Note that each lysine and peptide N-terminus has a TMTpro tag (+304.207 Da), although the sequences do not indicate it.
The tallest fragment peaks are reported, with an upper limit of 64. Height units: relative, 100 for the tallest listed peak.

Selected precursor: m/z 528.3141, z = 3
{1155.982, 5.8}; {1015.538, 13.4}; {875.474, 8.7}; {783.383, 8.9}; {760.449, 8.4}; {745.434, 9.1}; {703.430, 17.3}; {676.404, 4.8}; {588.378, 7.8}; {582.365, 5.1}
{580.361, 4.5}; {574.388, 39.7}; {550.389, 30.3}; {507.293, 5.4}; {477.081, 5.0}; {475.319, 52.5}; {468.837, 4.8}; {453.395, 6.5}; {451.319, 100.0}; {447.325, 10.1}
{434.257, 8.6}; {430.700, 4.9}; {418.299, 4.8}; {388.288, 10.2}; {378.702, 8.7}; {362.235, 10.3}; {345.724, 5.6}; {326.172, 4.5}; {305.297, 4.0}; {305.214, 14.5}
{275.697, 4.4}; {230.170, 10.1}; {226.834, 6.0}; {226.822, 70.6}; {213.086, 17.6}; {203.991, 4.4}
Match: GIVEGDGTVK
Confidence: 99%
Modifications: only the fixed ones
Monoisotopic mass: 1581.9223 Da
Precursor error: -1.2 ppm
Matched intensity: 59%
Cleavages seen: 8 of 9
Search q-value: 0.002
Taxon: Bdellovibrio bacteriovorus
Order not shown by the fragments: G7-T8
Annotated peaks: y(1) at 451.319, y(2) at 550.389, y(2)^2+ at 275.697, b(1) at 362.235, b(2) at 475.319, b(3) at 574.388, b(4) at 703.430, b(5) at 760.449, b(6) at 875.474, y(4)-H2O^2+ at 345.724, b(8)-H2O at 1015.538, a(2) at 447.325, cleaved tag at 305.214

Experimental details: Sampled organism(s): Bdellovibrio bacteriovorus HD100. The sample: strain: HD100 and K-12 MG1655; material: cell pellet; genotype: wild type; medium: Ca/HEPES buffer. The digesting enzyme was trypsin. Acquisition instrument: Orbitrap Fusion Lumos.